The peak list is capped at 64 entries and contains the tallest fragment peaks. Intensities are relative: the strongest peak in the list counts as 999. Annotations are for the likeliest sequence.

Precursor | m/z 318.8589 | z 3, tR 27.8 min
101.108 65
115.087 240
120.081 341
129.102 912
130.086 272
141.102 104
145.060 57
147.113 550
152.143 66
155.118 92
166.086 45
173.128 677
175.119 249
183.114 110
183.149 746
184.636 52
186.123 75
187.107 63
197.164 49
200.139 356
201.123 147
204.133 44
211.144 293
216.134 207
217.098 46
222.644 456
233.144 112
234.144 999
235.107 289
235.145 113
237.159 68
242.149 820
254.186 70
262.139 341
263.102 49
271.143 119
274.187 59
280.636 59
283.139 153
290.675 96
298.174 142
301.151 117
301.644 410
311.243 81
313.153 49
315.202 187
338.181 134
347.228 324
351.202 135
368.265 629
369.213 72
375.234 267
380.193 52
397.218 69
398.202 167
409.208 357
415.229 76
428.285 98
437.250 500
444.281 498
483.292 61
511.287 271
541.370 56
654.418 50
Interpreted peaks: {"147.113": "y1 +K", "234.144": "y2 +S", "347.228": "y3 +I", "444.281": "y4 +P", "222.644": "y4²⁺", "654.418": "y6 +PI", "301.151": "b3 +N(+0.98)GK", "398.202": "b4 +P", "511.287": "b5 +I", "129.102": "y1-H2O", "130.086": "y1-NH3", "216.134": "y2-H2O", "283.139": "b3-H2O", "380.193": "b4-H2O", "145.060": "a2", "483.292": "a5", "298.174": "internal-PIS", "101.108": "K immonium", "235.145": "y2 13C"}
First choice: N(+0.98)GKPIPISK
Probability correct: 98%
Modifications: deamidation on N1
Formula: C43H75N11O13
Precursor error: +0.3 ppm
Share of listed intensity explained: 38%
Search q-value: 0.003
Neutral mass: 953.555 Da
Residues whose order the peaks leave open: N1-K3

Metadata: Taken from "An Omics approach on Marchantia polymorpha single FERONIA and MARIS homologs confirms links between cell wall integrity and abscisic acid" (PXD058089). Sample organism: Marchantia polymorpha. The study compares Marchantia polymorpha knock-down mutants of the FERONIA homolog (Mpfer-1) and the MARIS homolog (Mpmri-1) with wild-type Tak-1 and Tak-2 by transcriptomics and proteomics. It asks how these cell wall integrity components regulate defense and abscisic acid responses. The sample was digested using trypsin. Fragmentation was carried out by HCD, with Q Exactive Plus as the instrument.